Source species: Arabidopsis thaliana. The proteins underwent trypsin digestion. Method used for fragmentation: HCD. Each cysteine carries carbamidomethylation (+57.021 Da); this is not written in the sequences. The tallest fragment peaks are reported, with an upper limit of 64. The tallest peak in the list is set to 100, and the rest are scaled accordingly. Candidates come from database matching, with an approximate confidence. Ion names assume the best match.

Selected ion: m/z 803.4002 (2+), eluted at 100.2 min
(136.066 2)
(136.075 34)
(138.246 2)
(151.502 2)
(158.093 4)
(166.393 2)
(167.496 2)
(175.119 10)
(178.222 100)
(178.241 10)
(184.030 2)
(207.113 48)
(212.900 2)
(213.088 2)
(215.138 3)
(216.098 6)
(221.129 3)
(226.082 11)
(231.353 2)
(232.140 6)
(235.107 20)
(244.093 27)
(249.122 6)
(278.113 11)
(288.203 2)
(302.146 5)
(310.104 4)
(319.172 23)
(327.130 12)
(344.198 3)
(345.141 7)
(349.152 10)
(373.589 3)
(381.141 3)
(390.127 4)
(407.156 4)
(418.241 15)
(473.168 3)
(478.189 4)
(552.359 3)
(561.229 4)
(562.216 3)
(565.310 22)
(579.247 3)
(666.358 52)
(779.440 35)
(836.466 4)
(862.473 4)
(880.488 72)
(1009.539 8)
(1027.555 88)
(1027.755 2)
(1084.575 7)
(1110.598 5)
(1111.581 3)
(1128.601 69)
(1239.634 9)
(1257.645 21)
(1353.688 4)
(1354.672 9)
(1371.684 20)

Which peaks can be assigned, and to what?
y1 +R: 175.119
y2 +G: 232.140
y3 +S: 319.172
y4 +V: 418.241
y5 +F: 565.310
y6 +T: 666.358
y7 +L: 779.440
y8 +T: 880.488
y9 +F: 1027.555
y10 +T: 1128.601
y11 +E: 1257.645
y12 +N: 1371.684
b2 +AY: 235.107
b3 +N: 349.152
b4 +E: 478.189
b5 +T: 579.247
y1-NH3: 158.093
y3-NH3: 302.146
y8-H2O: 862.473
y9-H2O: 1009.539
y10-H2O: 1110.598
y10-NH3: 1111.581
y11-H2O: 1239.634
y12-H2O: 1353.688
y12-NH3: 1354.672
b5-H2O: 561.229
b5-NH3: 562.216
a2: 207.113
internal-TL: 215.138
internal-NE-CO: 216.098
internal-TF-CO: 221.129
internal-NE-H2O: 226.082
internal-NE: 244.093
internal-TF: 249.122
internal-YN: 278.113
internal-NET-H2O: 327.130
internal-NET: 345.141
internal-YNE: 407.156
immonium Y: 136.075

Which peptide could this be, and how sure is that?
AYNETFTLTFVSGR - 99%

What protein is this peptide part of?
Acetyl-CoA carboxylase 1 (ACC1, Q38970), residues 1727 to 1740 (shared; other genes: 8).

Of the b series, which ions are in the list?
b2, b3, b4 and b5.